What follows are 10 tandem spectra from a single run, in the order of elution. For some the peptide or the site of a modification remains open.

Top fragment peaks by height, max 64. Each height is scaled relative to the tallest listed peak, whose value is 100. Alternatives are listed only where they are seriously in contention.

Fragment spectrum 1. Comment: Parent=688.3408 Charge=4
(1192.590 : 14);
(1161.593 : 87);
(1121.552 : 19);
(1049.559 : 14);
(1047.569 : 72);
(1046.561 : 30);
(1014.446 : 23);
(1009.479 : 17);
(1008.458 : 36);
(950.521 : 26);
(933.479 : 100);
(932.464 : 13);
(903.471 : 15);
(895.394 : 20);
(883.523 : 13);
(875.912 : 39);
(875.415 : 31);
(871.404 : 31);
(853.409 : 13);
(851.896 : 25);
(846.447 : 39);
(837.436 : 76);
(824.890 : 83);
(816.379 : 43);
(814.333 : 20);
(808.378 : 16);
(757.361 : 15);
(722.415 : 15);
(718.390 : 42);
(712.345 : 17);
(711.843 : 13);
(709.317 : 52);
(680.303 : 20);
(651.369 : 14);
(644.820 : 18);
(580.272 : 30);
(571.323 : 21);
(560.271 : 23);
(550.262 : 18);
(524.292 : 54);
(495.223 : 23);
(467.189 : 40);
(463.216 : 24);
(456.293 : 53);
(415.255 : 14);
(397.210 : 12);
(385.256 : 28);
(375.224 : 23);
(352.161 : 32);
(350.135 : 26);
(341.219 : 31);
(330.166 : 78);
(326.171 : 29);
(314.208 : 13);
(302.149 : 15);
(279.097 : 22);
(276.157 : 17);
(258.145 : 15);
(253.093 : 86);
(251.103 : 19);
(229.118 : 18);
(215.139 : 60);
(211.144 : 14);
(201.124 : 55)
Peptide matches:
- DHVDLEWKPPANDGGAPIDAYIVEK at M+1: fairly confident
Formula: C124H185N31O40
Fragment assignments:
(1192.590 : 14) unknown;
(1161.593 : 87) unknown;
(1121.552 : 19) unknown;
(1049.559 : 14) unknown;
(1047.569 : 72) y(9);
(1046.561 : 30) unknown;
(1014.446 : 23) unknown;
(1009.479 : 17) unknown;
(1008.458 : 36) unknown;
(950.521 : 26) y(8);
(933.479 : 100) unknown;
(932.464 : 13) unknown;
(903.471 : 15) unknown;
(895.394 : 20) b(7);
(883.523 : 13) unknown;
(875.912 : 39) unknown;
(875.415 : 31) unknown;
(871.404 : 31) unknown;
(853.409 : 13) unknown;
(851.896 : 25) b(16)++;
(846.447 : 39) unknown;
(837.436 : 76) y(7);
(824.890 : 83) unknown;
(816.379 : 43) b(15)++;
(814.333 : 20) unknown;
(808.378 : 16) unknown;
(757.361 : 15) unknown;
(722.415 : 15) y(6);
(718.390 : 42) unknown;
(712.345 : 17) unknown;
(711.843 : 13) unknown;
(709.317 : 52) b(6);
(680.303 : 20) unknown;
(651.369 : 14) y(5);
(644.820 : 18) b(11)++;
(580.272 : 30) b(5);
(571.323 : 21) unknown;
(560.271 : 23) internal PIDAY;
(550.262 : 18) unknown;
(524.292 : 54) y(9)++;
(495.223 : 23) internal PPAND;
(467.189 : 40) b(4);
(463.216 : 24) internal IDAY;
(456.293 : 53) unknown;
(415.255 : 14) unknown;
(397.210 : 12) internal APID;
(385.256 : 28) unknown;
(375.224 : 23) y(3);
(352.161 : 32) b(3);
(350.135 : 26) internal DAY;
(341.219 : 31) unknown;
(330.166 : 78) unknown;
(326.171 : 29) internal PID;
(314.208 : 13) unknown;
(302.149 : 15) unknown;
(279.097 : 22) unknown;
(276.157 : 17) y(2);
(258.145 : 15) y(2)-H2O;
(253.093 : 86) b(2);
(251.103 : 19) unknown;
(229.118 : 18) unknown;
(215.139 : 60) unknown;
(211.144 : 14) unknown;
(201.124 : 55) unknown

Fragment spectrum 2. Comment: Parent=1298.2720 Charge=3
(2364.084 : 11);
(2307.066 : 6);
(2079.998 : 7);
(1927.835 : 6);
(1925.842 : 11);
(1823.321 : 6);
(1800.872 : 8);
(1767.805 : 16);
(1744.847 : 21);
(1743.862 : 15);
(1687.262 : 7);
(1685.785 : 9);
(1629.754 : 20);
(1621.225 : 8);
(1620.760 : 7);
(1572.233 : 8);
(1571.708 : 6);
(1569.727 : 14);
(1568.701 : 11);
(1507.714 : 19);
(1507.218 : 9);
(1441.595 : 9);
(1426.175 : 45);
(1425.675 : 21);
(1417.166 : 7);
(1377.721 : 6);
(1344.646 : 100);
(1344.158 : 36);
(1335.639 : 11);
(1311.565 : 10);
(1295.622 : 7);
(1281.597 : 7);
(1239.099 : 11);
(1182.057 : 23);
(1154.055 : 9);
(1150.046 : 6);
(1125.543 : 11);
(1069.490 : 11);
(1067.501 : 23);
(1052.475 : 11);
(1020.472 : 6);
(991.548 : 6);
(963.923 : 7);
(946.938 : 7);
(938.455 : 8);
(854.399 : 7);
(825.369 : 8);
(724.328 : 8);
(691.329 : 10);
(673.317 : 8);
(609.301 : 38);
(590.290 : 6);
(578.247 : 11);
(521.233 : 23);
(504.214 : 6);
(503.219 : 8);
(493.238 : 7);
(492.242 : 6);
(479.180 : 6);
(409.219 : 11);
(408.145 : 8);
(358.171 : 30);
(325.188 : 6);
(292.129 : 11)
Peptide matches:
- TQQYIDEYYPNIGGPLLNQDKEEDELTDAESFR at M+2: tentative
- TQQYIDEYYPNIGGPLLN[+0.9840]QDKEEDELTDAESFR at M+1: doubtful
- TQQYIDEYYPNIGGPLLNQ[+0.9840]DKEEDELTDAESFR at M+1: doubtful
- TQQYIDEYYPN[+0.9840]IGGPLLNQDKEEDELTDAESFR at M+1: doubtful
Fragment assignments under the best match:
(2364.084 : 11) unknown;
(2307.066 : 6) unknown;
(2079.998 : 7) b(18);
(1927.835 : 6) unknown;
(1925.842 : 11) y(16);
(1823.321 : 6) unknown;
(1800.872 : 8) unknown;
(1767.805 : 16) unknown;
(1744.847 : 21) unknown;
(1743.862 : 15) unknown;
(1687.262 : 7) unknown;
(1685.785 : 9) y(29)++;
(1629.754 : 20) unknown;
(1621.225 : 8) unknown;
(1620.760 : 7) y(28)-NH3++;
(1572.233 : 8) unknown;
(1571.708 : 6) y(27)++;
(1569.727 : 14) unknown;
(1568.701 : 11) y(13);
(1507.714 : 19) y(26)++ isotope;
(1507.218 : 9) y(26)++;
(1441.595 : 9) unknown;
(1426.175 : 45) y(25)++ isotope;
(1425.675 : 21) y(25)++;
(1417.166 : 7) y(25)-NH3++;
(1377.721 : 6) unknown;
(1344.646 : 100) unknown;
(1344.158 : 36) y(24)++;
(1335.639 : 11) y(24)-NH3++;
(1311.565 : 10) y(11);
(1295.622 : 7) y(23)++;
(1281.597 : 7) b(22)-H2O++;
(1239.099 : 11) unknown;
(1182.057 : 23) y(21)++;
(1154.055 : 9) unknown;
(1150.046 : 6) unknown;
(1125.543 : 11) unknown;
(1069.490 : 11) unknown;
(1067.501 : 23) y(9);
(1052.475 : 11) unknown;
(1020.472 : 6) unknown;
(991.548 : 6) unknown;
(963.923 : 7) unknown;
(946.938 : 7) unknown;
(938.455 : 8) y(8);
(854.399 : 7) unknown;
(825.369 : 8) y(7);
(724.328 : 8) y(6);
(691.329 : 10) unknown;
(673.317 : 8) unknown;
(609.301 : 38) y(5);
(590.290 : 6) unknown;
(578.247 : 11) unknown;
(521.233 : 23) b(4);
(504.214 : 6) b(4)-NH3;
(503.219 : 8) b(4)-H2O;
(493.238 : 7) a(4);
(492.242 : 6) unknown;
(479.180 : 6) unknown;
(409.219 : 11) y(3);
(408.145 : 8) unknown;
(358.171 : 30) b(3);
(325.188 : 6) internal PNI;
(292.129 : 11) internal QY

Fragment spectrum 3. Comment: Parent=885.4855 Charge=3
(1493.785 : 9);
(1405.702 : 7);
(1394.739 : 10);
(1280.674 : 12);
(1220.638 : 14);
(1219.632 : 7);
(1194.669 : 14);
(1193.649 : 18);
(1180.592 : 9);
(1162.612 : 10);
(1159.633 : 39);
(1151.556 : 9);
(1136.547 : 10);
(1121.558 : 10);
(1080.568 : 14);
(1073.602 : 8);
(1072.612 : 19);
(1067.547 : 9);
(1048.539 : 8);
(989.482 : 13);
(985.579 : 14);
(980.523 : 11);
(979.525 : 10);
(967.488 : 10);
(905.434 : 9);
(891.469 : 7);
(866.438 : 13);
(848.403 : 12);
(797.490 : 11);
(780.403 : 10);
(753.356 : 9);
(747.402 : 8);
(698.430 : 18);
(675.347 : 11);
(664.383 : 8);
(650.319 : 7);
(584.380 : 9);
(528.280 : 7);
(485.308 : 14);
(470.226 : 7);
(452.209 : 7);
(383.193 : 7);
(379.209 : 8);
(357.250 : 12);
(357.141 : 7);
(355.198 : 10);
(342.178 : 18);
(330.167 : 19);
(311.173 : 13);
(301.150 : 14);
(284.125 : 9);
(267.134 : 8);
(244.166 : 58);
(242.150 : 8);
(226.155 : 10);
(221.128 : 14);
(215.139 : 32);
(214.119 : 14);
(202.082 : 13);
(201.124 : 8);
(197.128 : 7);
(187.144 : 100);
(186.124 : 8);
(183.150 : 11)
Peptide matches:
- TLDSATIQHLLSNVSSTSVNVQIPK at M+2: confident
Formula: C114H194N32O40
Fragment assignments:
(1493.785 : 9) b(14);
(1405.702 : 7) unknown;
(1394.739 : 10) b(13);
(1280.674 : 12) b(12);
(1220.638 : 14) unknown;
(1219.632 : 7) y(23)++;
(1194.669 : 14) unknown;
(1193.649 : 18) b(11);
(1180.592 : 9) unknown;
(1162.612 : 10) unknown;
(1159.633 : 39) y(11);
(1151.556 : 9) unknown;
(1136.547 : 10) unknown;
(1121.558 : 10) unknown;
(1080.568 : 14) b(10);
(1073.602 : 8) unknown;
(1072.612 : 19) y(10);
(1067.547 : 9) unknown;
(1048.539 : 8) unknown;
(989.482 : 13) unknown;
(985.579 : 14) y(9);
(980.523 : 11) unknown;
(979.525 : 10) unknown;
(967.488 : 10) b(9);
(905.434 : 9) unknown;
(891.469 : 7) unknown;
(866.438 : 13) unknown;
(848.403 : 12) unknown;
(797.490 : 11) y(7);
(780.403 : 10) unknown;
(753.356 : 9) unknown;
(747.402 : 8) b(14)++;
(698.430 : 18) y(6);
(675.347 : 11) unknown;
(664.383 : 8) unknown;
(650.319 : 7) unknown;
(584.380 : 9) y(5);
(528.280 : 7) unknown;
(485.308 : 14) y(4);
(470.226 : 7) b(5)-H2O;
(452.209 : 7) unknown;
(383.193 : 7) unknown;
(379.209 : 8) internal IQH;
(357.250 : 12) y(3);
(357.141 : 7) unknown;
(355.198 : 10) unknown;
(342.178 : 18) internal NVQ;
(330.167 : 19) b(3);
(311.173 : 13) unknown;
(301.150 : 14) internal SNV;
(284.125 : 9) unknown;
(267.134 : 8) unknown;
(244.166 : 58) y(2);
(242.150 : 8) internal IQ;
(226.155 : 10) y(2)-H2O;
(221.128 : 14) unknown;
(215.139 : 32) b(2);
(214.119 : 14) internal NV;
(202.082 : 13) internal SN;
(201.124 : 8) internal LS;
(197.128 : 7) b(2)-H2O;
(187.144 : 100) a(2);
(186.124 : 8) internal NV-CO;
(183.150 : 11) unknown

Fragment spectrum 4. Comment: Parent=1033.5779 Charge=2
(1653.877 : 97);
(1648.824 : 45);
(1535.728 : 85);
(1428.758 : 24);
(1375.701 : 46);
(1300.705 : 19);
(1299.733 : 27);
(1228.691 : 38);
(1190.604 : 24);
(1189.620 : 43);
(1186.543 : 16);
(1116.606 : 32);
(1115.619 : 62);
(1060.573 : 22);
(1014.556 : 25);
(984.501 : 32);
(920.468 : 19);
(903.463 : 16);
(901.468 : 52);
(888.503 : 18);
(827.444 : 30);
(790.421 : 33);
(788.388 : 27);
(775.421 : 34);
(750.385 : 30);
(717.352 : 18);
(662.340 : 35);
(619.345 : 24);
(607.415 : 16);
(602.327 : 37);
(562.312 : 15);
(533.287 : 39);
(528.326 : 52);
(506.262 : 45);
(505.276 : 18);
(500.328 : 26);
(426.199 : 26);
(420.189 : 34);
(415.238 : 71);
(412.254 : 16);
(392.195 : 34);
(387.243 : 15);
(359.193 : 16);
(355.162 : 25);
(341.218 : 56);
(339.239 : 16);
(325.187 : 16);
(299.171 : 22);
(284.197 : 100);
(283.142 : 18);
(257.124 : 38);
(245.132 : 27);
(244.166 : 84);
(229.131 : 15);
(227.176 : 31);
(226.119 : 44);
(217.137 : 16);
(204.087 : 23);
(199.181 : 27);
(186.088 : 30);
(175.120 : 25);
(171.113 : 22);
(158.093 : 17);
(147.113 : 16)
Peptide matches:
- LINAPQEALTILADQGLER at M+1: confident
Formula: C90H153N25O30
Fragment assignments:
(1653.877 : 97) y(15);
(1648.824 : 45) unknown;
(1535.728 : 85) unknown;
(1428.758 : 24) y(13);
(1375.701 : 46) unknown;
(1300.705 : 19) unknown;
(1299.733 : 27) y(12);
(1228.691 : 38) y(11);
(1190.604 : 24) unknown;
(1189.620 : 43) unknown;
(1186.543 : 16) unknown;
(1116.606 : 32) unknown;
(1115.619 : 62) y(10);
(1060.573 : 22) unknown;
(1014.556 : 25) y(9);
(984.501 : 32) unknown;
(920.468 : 19) unknown;
(903.463 : 16) unknown;
(901.468 : 52) y(8);
(888.503 : 18) unknown;
(827.444 : 30) y(15)++;
(790.421 : 33) unknown;
(788.388 : 27) y(7);
(775.421 : 34) unknown;
(750.385 : 30) unknown;
(717.352 : 18) y(6);
(662.340 : 35) unknown;
(619.345 : 24) unknown;
(607.415 : 16) unknown;
(602.327 : 37) y(5);
(562.312 : 15) unknown;
(533.287 : 39) unknown;
(528.326 : 52) unknown;
(506.262 : 45) unknown;
(505.276 : 18) unknown;
(500.328 : 26) unknown;
(426.199 : 26) internal APQE;
(420.189 : 34) unknown;
(415.238 : 71) unknown;
(412.254 : 16) b(4);
(392.195 : 34) unknown;
(387.243 : 15) unknown;
(359.193 : 16) unknown;
(355.162 : 25) internal PQE;
(341.218 : 56) b(3);
(339.239 : 16) unknown;
(325.187 : 16) unknown;
(299.171 : 22) internal INA;
(284.197 : 100) unknown;
(283.142 : 18) internal NAP;
(257.124 : 38) unknown;
(245.132 : 27) unknown;
(244.166 : 84) unknown;
(229.131 : 15) unknown;
(227.176 : 31) b(2);
(226.119 : 44) unknown;
(217.137 : 16) unknown;
(204.087 : 23) unknown;
(199.181 : 27) a(2);
(186.088 : 30) unknown;
(175.120 : 25) y(1);
(171.113 : 22) unknown;
(158.093 : 17) y(1)-NH3;
(147.113 : 16) unknown

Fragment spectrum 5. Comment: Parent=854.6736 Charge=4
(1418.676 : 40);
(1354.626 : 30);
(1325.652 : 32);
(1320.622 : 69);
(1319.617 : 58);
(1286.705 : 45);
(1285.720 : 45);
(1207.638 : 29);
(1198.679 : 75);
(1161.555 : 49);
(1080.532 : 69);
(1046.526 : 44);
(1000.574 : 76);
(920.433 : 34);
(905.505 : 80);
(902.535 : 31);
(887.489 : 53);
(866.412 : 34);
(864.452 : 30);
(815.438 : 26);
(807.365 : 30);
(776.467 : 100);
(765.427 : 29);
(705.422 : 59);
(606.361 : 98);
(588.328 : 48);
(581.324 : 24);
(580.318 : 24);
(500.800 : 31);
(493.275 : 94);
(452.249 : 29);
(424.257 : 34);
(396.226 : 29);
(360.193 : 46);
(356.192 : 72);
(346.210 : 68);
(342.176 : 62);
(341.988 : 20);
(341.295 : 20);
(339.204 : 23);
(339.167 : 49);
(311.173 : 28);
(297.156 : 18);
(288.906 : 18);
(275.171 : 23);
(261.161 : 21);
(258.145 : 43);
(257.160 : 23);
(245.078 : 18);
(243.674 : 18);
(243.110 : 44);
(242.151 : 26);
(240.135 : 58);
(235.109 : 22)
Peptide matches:
- QNLLQSVLWDQHLAGSMDNGGNMEAVLFAQK at M+1: leaning
- QNLLQSVLWDQHLAGSMDN[+0.9840]GGNMEAVLFAQK: doubtful
Fragment assignments under the best match:
(1418.676 : 40) unknown;
(1354.626 : 30) unknown;
(1325.652 : 32) unknown;
(1320.622 : 69) unknown;
(1319.617 : 58) unknown;
(1286.705 : 45) unknown;
(1285.720 : 45) unknown;
(1207.638 : 29) y(11);
(1198.679 : 75) unknown;
(1161.555 : 49) unknown;
(1080.532 : 69) unknown;
(1046.526 : 44) unknown;
(1000.574 : 76) unknown;
(920.433 : 34) y(18)++;
(905.505 : 80) y(8);
(902.535 : 31) unknown;
(887.489 : 53) y(8)-H2O;
(866.412 : 34) unknown;
(864.452 : 30) unknown;
(815.438 : 26) b(14)-NH3++;
(807.365 : 30) unknown;
(776.467 : 100) y(7);
(765.427 : 29) b(7)-H2O;
(705.422 : 59) y(6);
(606.361 : 98) y(5);
(588.328 : 48) unknown;
(581.324 : 24) b(5)-NH3 isotope;
(580.318 : 24) b(5)-NH3;
(500.800 : 31) unknown;
(493.275 : 94) y(4);
(452.249 : 29) b(4)-NH3;
(424.257 : 34) unknown;
(396.226 : 29) unknown;
(360.193 : 46) unknown;
(356.192 : 72) b(3);
(346.210 : 68) y(3);
(342.176 : 62) unknown;
(341.988 : 20) unknown;
(341.295 : 20) unknown;
(339.204 : 23) unknown;
(339.167 : 49) b(3)-NH3;
(311.173 : 28) unknown;
(297.156 : 18) unknown;
(288.906 : 18) unknown;
(275.171 : 23) y(2);
(261.161 : 21) internal LF;
(258.145 : 43) y(2)-NH3;
(257.160 : 23) y(2)-H2O;
(245.078 : 18) unknown;
(243.674 : 18) unknown;
(243.110 : 44) b(2);
(242.151 : 26) internal LQ;
(240.135 : 58) unknown;
(235.109 : 22) unknown

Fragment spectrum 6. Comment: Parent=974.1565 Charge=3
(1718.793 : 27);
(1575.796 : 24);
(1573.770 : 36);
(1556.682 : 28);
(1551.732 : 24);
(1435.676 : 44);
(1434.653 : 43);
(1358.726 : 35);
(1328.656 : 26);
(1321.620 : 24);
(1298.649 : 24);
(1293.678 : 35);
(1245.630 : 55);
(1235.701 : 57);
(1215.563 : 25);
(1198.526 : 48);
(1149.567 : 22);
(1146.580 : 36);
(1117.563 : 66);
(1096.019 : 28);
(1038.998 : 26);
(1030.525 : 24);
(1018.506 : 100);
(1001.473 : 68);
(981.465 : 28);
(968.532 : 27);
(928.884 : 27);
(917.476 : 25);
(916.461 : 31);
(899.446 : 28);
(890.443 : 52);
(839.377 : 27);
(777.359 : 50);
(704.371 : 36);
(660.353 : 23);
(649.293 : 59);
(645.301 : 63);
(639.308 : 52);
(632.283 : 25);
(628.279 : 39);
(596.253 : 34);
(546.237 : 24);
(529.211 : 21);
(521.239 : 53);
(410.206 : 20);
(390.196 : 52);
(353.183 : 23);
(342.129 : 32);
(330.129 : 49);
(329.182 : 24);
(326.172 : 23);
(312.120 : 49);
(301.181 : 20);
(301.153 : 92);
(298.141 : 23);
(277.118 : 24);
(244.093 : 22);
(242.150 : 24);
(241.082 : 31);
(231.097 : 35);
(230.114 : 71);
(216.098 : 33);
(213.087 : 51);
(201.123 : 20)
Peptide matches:
- TQAMNVGTLTESLSQLQVQLQQMNEK at M+1: fairly confident
- TQAMNVGTLTESLSQ[+0.9840]LQVQLQQMNEK: doubtful
Formula: C121H207N35O44S2
Fragment assignments under the best match:
(1718.793 : 27) unknown;
(1575.796 : 24) unknown;
(1573.770 : 36) y(13);
(1556.682 : 28) unknown;
(1551.732 : 24) unknown;
(1435.676 : 44) unknown;
(1434.653 : 43) unknown;
(1358.726 : 35) y(11);
(1328.656 : 26) b(13)-H2O;
(1321.620 : 24) unknown;
(1298.649 : 24) unknown;
(1293.678 : 35) unknown;
(1245.630 : 55) y(10);
(1235.701 : 57) unknown;
(1215.563 : 25) b(12)-H2O;
(1198.526 : 48) unknown;
(1149.567 : 22) unknown;
(1146.580 : 36) unknown;
(1117.563 : 66) y(9);
(1096.019 : 28) unknown;
(1038.998 : 26) unknown;
(1030.525 : 24) unknown;
(1018.506 : 100) y(8);
(1001.473 : 68) y(8)-NH3;
(981.465 : 28) unknown;
(968.532 : 27) unknown;
(928.884 : 27) unknown;
(917.476 : 25) unknown;
(916.461 : 31) b(9);
(899.446 : 28) b(9)-NH3;
(890.443 : 52) y(7);
(839.377 : 27) unknown;
(777.359 : 50) y(6);
(704.371 : 36) unknown;
(660.353 : 23) unknown;
(649.293 : 59) y(5);
(645.301 : 63) b(6);
(639.308 : 52) unknown;
(632.283 : 25) y(5)-NH3;
(628.279 : 39) b(6)-NH3;
(596.253 : 34) unknown;
(546.237 : 24) b(5);
(529.211 : 21) b(5)-NH3;
(521.239 : 53) y(4);
(410.206 : 20) unknown;
(390.196 : 52) y(3);
(353.183 : 23) unknown;
(342.129 : 32) unknown;
(330.129 : 49) unknown;
(329.182 : 24) internal LSQ;
(326.172 : 23) unknown;
(312.120 : 49) unknown;
(301.181 : 20) unknown;
(301.153 : 92) b(3);
(298.141 : 23) unknown;
(277.118 : 24) unknown;
(244.093 : 22) internal NE;
(242.150 : 24) internal QL;
(241.082 : 31) unknown;
(231.097 : 35) internal TE;
(230.114 : 71) b(2);
(216.098 : 33) internal SQ;
(213.087 : 51) b(2)-NH3;
(201.123 : 20) internal SL

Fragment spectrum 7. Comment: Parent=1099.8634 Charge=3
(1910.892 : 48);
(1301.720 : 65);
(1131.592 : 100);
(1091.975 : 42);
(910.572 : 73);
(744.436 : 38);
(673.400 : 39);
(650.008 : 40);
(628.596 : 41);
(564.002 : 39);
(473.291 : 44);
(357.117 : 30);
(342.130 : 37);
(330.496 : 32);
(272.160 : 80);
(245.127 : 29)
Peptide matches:
- C[+57.0215]SNLC[+57.0215]TEIIEYSAPDEIAVC[+57.0215]NLASIALNR at M+1: tentative
Fragment assignments:
(1910.892 : 48) unknown;
(1301.720 : 65) y(12);
(1131.592 : 100) y(10);
(1091.975 : 42) unknown;
(910.572 : 73) unknown;
(744.436 : 38) y(7);
(673.400 : 39) y(6);
(650.008 : 40) unknown;
(628.596 : 41) unknown;
(564.002 : 39) unknown;
(473.291 : 44) y(4);
(357.117 : 30) unknown;
(342.130 : 37) internal PDE;
(330.496 : 32) unknown;
(272.160 : 80) internal LAS;
(245.127 : 29) unknown

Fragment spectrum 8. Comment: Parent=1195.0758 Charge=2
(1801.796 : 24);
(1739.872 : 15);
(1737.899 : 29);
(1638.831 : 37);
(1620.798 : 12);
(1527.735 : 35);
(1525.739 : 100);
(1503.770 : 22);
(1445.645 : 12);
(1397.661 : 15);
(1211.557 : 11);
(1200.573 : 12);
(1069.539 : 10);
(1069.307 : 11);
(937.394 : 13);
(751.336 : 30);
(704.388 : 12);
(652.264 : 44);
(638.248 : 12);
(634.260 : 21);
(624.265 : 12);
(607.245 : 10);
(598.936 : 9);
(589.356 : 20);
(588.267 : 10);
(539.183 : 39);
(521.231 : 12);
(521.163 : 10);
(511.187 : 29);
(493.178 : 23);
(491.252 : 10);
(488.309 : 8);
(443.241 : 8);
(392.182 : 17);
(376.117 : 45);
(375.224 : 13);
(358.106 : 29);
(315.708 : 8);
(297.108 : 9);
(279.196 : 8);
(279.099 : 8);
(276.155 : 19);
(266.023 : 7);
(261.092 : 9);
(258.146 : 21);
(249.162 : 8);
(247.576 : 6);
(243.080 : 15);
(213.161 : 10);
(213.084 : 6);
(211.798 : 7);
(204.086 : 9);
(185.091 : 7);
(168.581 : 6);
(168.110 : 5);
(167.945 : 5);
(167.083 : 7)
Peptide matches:
- EMDYIVLPIDMETIDTLVEK with a sodium ion in place of a proton (+21.982 Da); the site is not settled: fairly confident
Fragment assignments:
(1801.796 : 24) unknown;
(1739.872 : 15) unknown;
(1737.899 : 29) y(15);
(1638.831 : 37) y(14);
(1620.798 : 12) y(14)-H2O;
(1527.735 : 35) unknown;
(1525.739 : 100) y(13);
(1503.770 : 22) unknown;
(1445.645 : 12) unknown;
(1397.661 : 15) unknown;
(1211.557 : 11) unknown;
(1200.573 : 12) y(10);
(1069.539 : 10) y(9);
(1069.307 : 11) unknown;
(937.394 : 13) unknown;
(751.336 : 30) b(6);
(704.388 : 12) y(6);
(652.264 : 44) b(5);
(638.248 : 12) unknown;
(634.260 : 21) b(5)-H2O;
(624.265 : 12) unknown;
(607.245 : 10) unknown;
(598.936 : 9) unknown;
(589.356 : 20) y(5);
(588.267 : 10) unknown;
(539.183 : 39) b(4);
(521.231 : 12) unknown;
(521.163 : 10) b(4)-H2O;
(511.187 : 29) a(4);
(493.178 : 23) unknown;
(491.252 : 10) internal DYIV;
(488.309 : 8) y(4);
(443.241 : 8) unknown;
(392.182 : 17) internal DYI;
(376.117 : 45) b(3);
(375.224 : 13) y(3);
(358.106 : 29) b(3)-H2O;
(315.708 : 8) unknown;
(297.108 : 9) unknown;
(279.196 : 8) unknown;
(279.099 : 8) internal DY;
(276.155 : 19) y(2);
(266.023 : 7) unknown;
(261.092 : 9) b(2);
(258.146 : 21) y(2)-H2O;
(249.162 : 8) unknown;
(247.576 : 6) unknown;
(243.080 : 15) b(2)-H2O;
(213.161 : 10) internal IV;
(213.084 : 6) unknown;
(211.798 : 7) unknown;
(204.086 : 9) unknown;
(185.091 : 7) unknown;
(168.581 : 6) unknown;
(168.110 : 5) unknown;
(167.945 : 5) unknown;
(167.083 : 7) unknown

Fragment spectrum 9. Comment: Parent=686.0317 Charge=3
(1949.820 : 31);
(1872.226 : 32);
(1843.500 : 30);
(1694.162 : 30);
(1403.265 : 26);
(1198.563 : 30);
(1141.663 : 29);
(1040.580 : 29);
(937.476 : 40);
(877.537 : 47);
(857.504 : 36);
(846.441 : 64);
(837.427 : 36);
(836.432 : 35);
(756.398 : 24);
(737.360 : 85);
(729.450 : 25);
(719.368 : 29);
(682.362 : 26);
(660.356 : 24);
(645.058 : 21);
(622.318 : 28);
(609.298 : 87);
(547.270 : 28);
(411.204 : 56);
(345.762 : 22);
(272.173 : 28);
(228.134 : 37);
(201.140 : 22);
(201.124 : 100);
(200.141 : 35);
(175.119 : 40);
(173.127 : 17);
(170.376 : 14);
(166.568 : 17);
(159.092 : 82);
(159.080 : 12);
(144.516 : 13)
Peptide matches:
- NLFQQLINFTVQSEFAR at M+1: fairly confident
Formula: C94H143N25O27
Fragment assignments:
(1949.820 : 31) unknown;
(1872.226 : 32) unknown;
(1843.500 : 30) unknown;
(1694.162 : 30) unknown;
(1403.265 : 26) unknown;
(1198.563 : 30) y(10);
(1141.663 : 29) unknown;
(1040.580 : 29) unknown;
(937.476 : 40) y(8);
(877.537 : 47) unknown;
(857.504 : 36) b(7);
(846.441 : 64) unknown;
(837.427 : 36) unknown;
(836.432 : 35) y(7);
(756.398 : 24) unknown;
(737.360 : 85) y(6);
(729.450 : 25) unknown;
(719.368 : 29) unknown;
(682.362 : 26) unknown;
(660.356 : 24) unknown;
(645.058 : 21) unknown;
(622.318 : 28) unknown;
(609.298 : 87) y(5);
(547.270 : 28) unknown;
(411.204 : 56) unknown;
(345.762 : 22) unknown;
(272.173 : 28) unknown;
(228.134 : 37) b(2);
(201.140 : 22) unknown;
(201.124 : 100) unknown;
(200.141 : 35) a(2);
(175.119 : 40) y(1);
(173.127 : 17) unknown;
(170.376 : 14) unknown;
(166.568 : 17) unknown;
(159.092 : 82) unknown;
(159.080 : 12) unknown;
(144.516 : 13) unknown

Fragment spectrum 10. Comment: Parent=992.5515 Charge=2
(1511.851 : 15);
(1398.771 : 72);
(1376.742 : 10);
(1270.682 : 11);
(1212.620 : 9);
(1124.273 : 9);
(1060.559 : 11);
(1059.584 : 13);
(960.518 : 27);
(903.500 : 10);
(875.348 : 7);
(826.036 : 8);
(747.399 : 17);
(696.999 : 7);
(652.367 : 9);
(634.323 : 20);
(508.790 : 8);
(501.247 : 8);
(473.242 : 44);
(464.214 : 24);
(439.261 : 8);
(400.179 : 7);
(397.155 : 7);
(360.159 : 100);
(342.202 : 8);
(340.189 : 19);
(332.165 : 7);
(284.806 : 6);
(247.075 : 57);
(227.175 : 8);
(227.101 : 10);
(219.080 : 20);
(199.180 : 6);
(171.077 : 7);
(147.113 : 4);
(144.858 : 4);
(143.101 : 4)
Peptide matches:
- DMIILPELVGGVIGIYN[-17.0265]GK: leaning
Fragment assignments:
(1511.851 : 15) y(15);
(1398.771 : 72) y(14);
(1376.742 : 10) unknown;
(1270.682 : 11) unknown;
(1212.620 : 9) unknown;
(1124.273 : 9) unknown;
(1060.559 : 11) unknown;
(1059.584 : 13) y(11);
(960.518 : 27) y(10);
(903.500 : 10) y(9);
(875.348 : 7) unknown;
(826.036 : 8) unknown;
(747.399 : 17) y(7);
(696.999 : 7) unknown;
(652.367 : 9) unknown;
(634.323 : 20) y(6);
(508.790 : 8) unknown;
(501.247 : 8) unknown;
(473.242 : 44) b(4);
(464.214 : 24) y(4);
(439.261 : 8) unknown;
(400.179 : 7) unknown;
(397.155 : 7) unknown;
(360.159 : 100) b(3);
(342.202 : 8) internal ELV;
(340.189 : 19) internal LPE;
(332.165 : 7) a(3);
(284.806 : 6) unknown;
(247.075 : 57) b(2);
(227.175 : 8) internal II;
(227.101 : 10) internal PE;
(219.080 : 20) a(2);
(199.180 : 6) internal II-CO;
(171.077 : 7) unknown;
(147.113 : 4) y(1);
(144.858 : 4) unknown;
(143.101 : 4) unknown

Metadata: The digest was prepared with trypsin. Fragmentation: HCD.